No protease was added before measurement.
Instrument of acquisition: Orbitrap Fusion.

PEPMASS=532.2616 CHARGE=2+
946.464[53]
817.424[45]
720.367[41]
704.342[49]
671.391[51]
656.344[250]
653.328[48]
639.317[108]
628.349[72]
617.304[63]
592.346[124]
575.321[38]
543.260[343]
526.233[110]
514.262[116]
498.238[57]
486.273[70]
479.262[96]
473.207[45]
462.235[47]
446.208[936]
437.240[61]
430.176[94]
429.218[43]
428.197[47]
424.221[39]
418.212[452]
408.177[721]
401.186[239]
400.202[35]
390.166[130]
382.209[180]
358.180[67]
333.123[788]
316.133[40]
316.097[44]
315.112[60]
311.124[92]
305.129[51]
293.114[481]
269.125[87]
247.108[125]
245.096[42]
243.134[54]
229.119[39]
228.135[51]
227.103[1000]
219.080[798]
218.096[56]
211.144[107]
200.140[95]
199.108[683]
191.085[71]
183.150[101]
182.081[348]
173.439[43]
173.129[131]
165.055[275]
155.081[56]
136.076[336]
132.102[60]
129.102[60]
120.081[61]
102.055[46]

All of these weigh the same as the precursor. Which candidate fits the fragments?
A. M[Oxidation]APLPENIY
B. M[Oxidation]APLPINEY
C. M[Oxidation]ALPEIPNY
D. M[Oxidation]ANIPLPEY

The peptide is M[Oxidation]ANIPLPEY (D). In terms of matched b and y ions, the counts are 4 for A, 5 for B, 3 for C and 8 for D.

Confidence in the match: 99%
Matched peaks:
  102.055 imm E
  136.076 imm Y
  155.081 b(2)-CH4SO
  182.081 y(1)
  183.150 internal IP-CO
  191.085 a(2)
  199.108 internal PE-CO
  200.140 internal NI-CO
  211.144 internal IP
  219.080 b(2)
  227.103 internal PE
  228.135 internal NI
  269.125 b(3)-CH4SO
  293.114 y(2)-H2O
  305.129 a(3)
  311.124 y(2)
  315.112 b(3)-H2O
  316.097 b(3)-NH3
  333.123 b(3)
  382.209 b(4)-CH4SO
  390.166 y(3)-H2O
  408.177 y(3)
  418.212 a(4)
  428.197 b(4)-H2O
  437.240 internal PLPE
  446.208 b(4)
  479.262 b(5)-CH4SO
  526.233 b(5)-NH3
  543.260 b(5)
  592.346 b(6)-CH4SO
  628.349 a(6)
  639.317 b(6)-NH3
  656.344 b(6)